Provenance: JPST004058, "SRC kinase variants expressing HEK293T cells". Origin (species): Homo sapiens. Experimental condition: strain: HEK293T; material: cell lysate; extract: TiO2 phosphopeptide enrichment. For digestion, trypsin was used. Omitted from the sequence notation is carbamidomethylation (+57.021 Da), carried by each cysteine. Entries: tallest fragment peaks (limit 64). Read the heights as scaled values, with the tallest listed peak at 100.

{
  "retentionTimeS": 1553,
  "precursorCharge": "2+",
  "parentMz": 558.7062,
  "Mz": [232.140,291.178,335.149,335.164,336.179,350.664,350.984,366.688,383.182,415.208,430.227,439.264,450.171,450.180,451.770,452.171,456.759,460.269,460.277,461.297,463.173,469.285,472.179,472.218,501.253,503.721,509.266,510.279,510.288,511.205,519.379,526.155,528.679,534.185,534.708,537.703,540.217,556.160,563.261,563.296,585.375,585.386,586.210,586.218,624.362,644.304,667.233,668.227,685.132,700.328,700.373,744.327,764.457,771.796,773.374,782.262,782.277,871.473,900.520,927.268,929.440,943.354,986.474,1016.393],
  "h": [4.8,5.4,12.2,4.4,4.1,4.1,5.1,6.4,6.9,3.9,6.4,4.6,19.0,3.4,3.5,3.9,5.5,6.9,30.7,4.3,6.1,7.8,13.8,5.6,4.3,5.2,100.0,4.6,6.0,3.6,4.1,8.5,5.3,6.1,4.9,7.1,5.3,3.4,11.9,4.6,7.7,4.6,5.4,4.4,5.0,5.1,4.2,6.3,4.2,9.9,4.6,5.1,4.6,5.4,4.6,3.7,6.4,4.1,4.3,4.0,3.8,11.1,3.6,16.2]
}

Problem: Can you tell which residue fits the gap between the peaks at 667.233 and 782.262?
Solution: Subtraction gives 115.029, which matches the residue mass of aspartate (D) (115.027).

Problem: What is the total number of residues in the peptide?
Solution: Length: 7 residues.

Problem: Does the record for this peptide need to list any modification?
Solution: Yes, it bears acetylation on the N-terminus and phosphorylation on Y2.

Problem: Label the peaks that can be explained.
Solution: y2 +CR at 335.149, y3 +D at 450.180, y4 +I at 563.261, y5 +H at 700.328, y5++ at 350.664, y6 +Y[+79.9663] at 943.354, y6++ at 472.179, b4 at 667.233, b5 +D at 782.262, y6-H2O++ at 463.173, a3 at 526.155

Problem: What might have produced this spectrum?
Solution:
  [+42.0106]-MY[+79.9663]HIDCR | confident, 99%

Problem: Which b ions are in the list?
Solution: b4 and b5.